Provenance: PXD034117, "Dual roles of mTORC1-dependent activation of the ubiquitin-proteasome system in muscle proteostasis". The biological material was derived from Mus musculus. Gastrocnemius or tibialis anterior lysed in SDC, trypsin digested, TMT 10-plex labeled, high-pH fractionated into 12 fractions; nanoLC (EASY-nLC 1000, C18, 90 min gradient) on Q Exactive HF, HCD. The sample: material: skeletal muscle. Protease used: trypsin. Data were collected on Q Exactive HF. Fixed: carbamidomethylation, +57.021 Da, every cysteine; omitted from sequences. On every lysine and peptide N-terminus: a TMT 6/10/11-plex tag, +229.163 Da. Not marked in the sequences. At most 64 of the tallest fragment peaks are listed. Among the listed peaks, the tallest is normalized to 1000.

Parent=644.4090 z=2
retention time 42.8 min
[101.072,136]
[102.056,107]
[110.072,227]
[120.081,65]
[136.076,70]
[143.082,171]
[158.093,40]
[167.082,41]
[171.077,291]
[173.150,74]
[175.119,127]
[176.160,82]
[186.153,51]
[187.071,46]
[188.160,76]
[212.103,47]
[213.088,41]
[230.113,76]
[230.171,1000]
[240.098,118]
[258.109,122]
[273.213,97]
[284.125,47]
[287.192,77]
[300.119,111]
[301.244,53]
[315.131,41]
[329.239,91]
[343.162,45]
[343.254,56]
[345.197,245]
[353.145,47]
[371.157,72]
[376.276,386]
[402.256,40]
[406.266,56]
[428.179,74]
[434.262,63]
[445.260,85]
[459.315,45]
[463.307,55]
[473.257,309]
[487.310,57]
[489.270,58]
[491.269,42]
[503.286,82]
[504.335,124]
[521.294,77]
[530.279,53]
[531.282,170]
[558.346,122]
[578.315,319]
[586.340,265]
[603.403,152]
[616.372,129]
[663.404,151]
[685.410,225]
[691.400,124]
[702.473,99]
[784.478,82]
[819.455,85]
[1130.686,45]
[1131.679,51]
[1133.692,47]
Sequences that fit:
1. DQIVVQK (0.99)
Mods: only the fixed ones | Molecular formula: C52[13C]8H104N12[15N]2O16 | Mass error: +5.5 ppm | Backbone bonds with an ion: 6 of 6 | Precursor neutral mass: 1286.803 Da | Order taken from the database: none
Peak annotations: 101.072 = Q immonium, 230.171 = whole tag, 345.197 = b1, 376.276 = y1, 445.260 = a2, 473.257 = b2, 487.310 = y2-NH3, 504.335 = y2, 558.346 = a3, 586.340 = b3, 603.403 = y3, 685.410 = b4, 702.473 = y4, 784.478 = b5